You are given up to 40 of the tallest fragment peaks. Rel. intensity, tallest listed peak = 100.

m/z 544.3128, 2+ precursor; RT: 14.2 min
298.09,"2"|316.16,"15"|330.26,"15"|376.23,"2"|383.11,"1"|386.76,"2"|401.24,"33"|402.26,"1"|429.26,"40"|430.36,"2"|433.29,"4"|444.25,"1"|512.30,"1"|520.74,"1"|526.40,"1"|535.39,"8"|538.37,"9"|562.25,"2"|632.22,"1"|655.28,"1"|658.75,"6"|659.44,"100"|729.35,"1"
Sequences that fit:
  LSDIPEGK(tmt) (high)
Mods: a TMT 6/10/11-plex tag on K8
Calculated monoisotopic mass: 1086.6124 Da
Residues whose order the peaks leave open: L1-D3
Annotated peaks:
- 659.44: y4
- 429.26: b4
- 401.24: a4
- 316.16: b3
- 330.26: y4 2+
- 535.39: precursor-H2O 2+
- 433.29: y2
- 376.23: y1
- 386.76: y5 2+
- 430.36: b4 iso1
- 562.25: y3

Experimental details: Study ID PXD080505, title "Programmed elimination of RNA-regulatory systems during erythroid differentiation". The study covers Homo sapiens and Mus musculus. The study asks how the CTLH (GID) ubiquitin ligase complex, directed by YPEL5, eliminates RNA-regulatory proteins during late erythropoiesis. These runs are the 12 basic reversed-phase fractions of one TMT-multiplexed proteomics experiment on sorted blood reticulocytes, apparently comparing mice deficient in UBE2H or MAEA (CTLH pathway components) with controls. Sample conditions: material: sorted blood reticulocytes; method: TMT multiplexed, SPS-MS3 with FAIMS; fraction: BPRP fraction 05. The digestion used trypsin. The experiment used CID for fragmentation. Low-resolution MS/MS; allow 0.5 m/z on fragment masses.